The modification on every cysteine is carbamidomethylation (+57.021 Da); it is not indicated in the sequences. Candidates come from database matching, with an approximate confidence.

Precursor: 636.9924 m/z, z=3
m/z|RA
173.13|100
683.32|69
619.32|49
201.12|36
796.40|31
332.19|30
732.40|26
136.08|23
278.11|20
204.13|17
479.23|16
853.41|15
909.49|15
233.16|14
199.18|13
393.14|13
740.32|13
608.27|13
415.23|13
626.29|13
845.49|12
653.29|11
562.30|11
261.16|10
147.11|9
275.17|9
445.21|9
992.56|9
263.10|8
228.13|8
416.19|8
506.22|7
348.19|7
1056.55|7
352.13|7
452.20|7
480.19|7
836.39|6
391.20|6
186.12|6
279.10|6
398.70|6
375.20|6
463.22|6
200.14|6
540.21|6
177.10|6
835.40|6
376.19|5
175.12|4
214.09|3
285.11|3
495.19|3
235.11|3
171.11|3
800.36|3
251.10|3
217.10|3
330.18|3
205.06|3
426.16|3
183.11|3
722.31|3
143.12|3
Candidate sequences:
1. SLFDYNIFLIGFM(ox)GAGK, probability 99%
Modified residues: oxidation on M13
Elemental formula: C91H133N19O24S
Monoisotopic mass: 1907.9492 Da
Mass error: +3.3 ppm
Protein match: Shikimate kinase (aroK, C7GF23)
Taxon: Roseburia intestinalis
Measured neutral mass: 1907.955 Da
Fragment matches: 136.08 imm Y; 143.12 internal-IG-CO; 147.11 y1; 171.11 internal-IG; 173.13 a2; 183.11 b2-H2O; 186.12 y2-H2O; 200.14 internal-NI-CO; 201.12 b2; 204.13 y2; 205.06 internal-M(ox)G; 228.13 internal-NI; 233.16 internal-LF-CO; 235.11 internal-FD-CO; 251.10 internal-DY-CO; 261.16 internal-LF; 263.10 internal-FD; 275.17 y3; 278.11 internal-YN; 279.10 internal-DY; 330.18 b3-H2O; 332.19 y4; 348.19 b3; 352.13 internal-GFM(ox); 375.20 internal-NIF; 376.19 internal-LFD; 391.20 internal-YNI; 393.14 internal-DYN; 398.70 y8++; 415.23 y5-CH4SO; 426.16 internal-FDY; 445.21 b4-H2O; 463.22 b4; 479.23 y5; 506.22 internal-DYNI; 540.21 internal-FDYN; 562.30 y6-CH4SO; 608.27 b5-H2O; 619.32 y7-CH4SO; 683.32 y7; 722.31 b6-H2O; 732.40 y8-CH4SO; 740.32 b6; 796.40 y8; 835.40 b7-H2O; 845.49 y9-CH4SO; 853.41 b7; 909.49 y9; 992.56 y10-CH4SO; 1056.55 y10

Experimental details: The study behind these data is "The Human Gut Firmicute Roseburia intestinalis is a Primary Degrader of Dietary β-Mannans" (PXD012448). Organism: Roseburia intestinalis L1-82. Recorded for this sample: strain: L1-82; genome: PRJNA30005; medium: YCFA with 0.5% glucose; time: mid-exponential phase. The proteins had been digested by trypsin. Fragment spectra were generated by HCD and measured on Q Exactive.